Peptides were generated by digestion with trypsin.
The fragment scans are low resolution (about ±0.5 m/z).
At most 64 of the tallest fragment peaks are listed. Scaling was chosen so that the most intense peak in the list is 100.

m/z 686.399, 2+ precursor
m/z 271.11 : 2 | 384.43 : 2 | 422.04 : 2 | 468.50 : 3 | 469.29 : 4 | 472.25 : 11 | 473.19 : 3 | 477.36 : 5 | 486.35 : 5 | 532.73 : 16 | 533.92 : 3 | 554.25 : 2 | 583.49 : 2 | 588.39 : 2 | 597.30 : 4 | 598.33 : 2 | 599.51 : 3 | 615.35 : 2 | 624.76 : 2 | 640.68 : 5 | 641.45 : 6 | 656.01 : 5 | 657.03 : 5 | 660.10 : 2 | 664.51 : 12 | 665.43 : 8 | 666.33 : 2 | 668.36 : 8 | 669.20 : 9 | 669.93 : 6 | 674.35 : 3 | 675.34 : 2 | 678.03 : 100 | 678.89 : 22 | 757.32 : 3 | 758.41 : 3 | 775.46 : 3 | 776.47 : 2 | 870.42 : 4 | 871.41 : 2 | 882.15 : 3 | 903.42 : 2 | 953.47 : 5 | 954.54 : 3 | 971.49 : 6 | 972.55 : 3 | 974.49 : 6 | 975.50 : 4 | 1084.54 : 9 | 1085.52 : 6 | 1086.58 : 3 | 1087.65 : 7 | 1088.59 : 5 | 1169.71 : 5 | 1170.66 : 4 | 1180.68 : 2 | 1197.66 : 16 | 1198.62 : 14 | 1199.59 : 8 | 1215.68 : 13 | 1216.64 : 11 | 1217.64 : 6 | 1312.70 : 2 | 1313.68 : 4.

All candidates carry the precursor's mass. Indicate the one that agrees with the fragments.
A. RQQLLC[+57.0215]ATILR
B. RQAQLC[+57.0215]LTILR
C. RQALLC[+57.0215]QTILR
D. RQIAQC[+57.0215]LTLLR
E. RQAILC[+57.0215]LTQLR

The peptide is RQIAQC[+57.0215]LTLLR (D).

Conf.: 99%
Marked peaks: b10 at 1197.66 | y10 at 1215.68 | y10 13C at 1216.64 | b9 at 1084.54 | y9 at 1087.65 | b9 13C at 1085.52 | b8 at 971.49 | y8 at 974.49 | b8-H2O at 953.47 | y9 13C at 1088.59 | a10 at 1169.71 | y8 13C at 975.50 | b4 at 469.29 | b5 at 597.30 | b7 at 870.42 | b6 at 757.32 | b8 13C at 972.55 | y6 at 775.46 | y2-NH3 at 271.11 | y7 at 903.42 | b7 13C at 871.41 | y5 at 615.35 | b10-NH3 at 1180.68